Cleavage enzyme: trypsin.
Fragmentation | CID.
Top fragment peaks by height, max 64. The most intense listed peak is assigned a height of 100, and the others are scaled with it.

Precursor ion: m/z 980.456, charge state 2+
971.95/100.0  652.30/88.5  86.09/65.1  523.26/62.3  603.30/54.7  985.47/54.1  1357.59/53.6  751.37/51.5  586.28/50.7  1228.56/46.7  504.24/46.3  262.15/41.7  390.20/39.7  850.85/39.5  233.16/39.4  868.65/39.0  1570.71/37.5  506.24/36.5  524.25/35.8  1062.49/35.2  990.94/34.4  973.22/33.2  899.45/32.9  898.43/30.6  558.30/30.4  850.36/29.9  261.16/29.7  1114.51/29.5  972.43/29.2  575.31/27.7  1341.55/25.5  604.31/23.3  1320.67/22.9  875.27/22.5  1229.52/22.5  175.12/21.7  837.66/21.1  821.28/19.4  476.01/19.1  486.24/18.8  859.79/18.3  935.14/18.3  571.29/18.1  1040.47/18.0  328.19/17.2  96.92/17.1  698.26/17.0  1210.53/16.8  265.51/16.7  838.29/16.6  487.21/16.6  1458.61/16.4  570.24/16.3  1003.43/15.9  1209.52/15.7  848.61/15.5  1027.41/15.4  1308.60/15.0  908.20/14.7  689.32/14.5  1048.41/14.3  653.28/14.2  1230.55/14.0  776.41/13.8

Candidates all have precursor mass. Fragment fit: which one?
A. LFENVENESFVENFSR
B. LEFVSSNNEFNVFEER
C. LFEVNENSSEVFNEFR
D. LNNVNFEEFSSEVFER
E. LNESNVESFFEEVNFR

Selected: A, LFENVENESFVENFSR. b and y ions with a match: 17 for A, 3 for B, 8 for C, 1 for D and 2 for E.

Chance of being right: 0.99
Peak identities:
971.95	p-NH3^2+
652.30	y5
86.09	immonium L/I
523.26	y4
603.30	b5
985.47	y8
1357.59	y11
751.37	y6
586.28	b5-NH3
1228.56	y10
504.24	b4
262.15	y2
390.20	b3
1570.71	y13
506.24	y4-NH3
1062.49	b9
898.43	y7
261.16	b2
1114.51	y9
175.12	y1
486.24	b4-H2O
1210.53	y10-H2O
1308.60	b11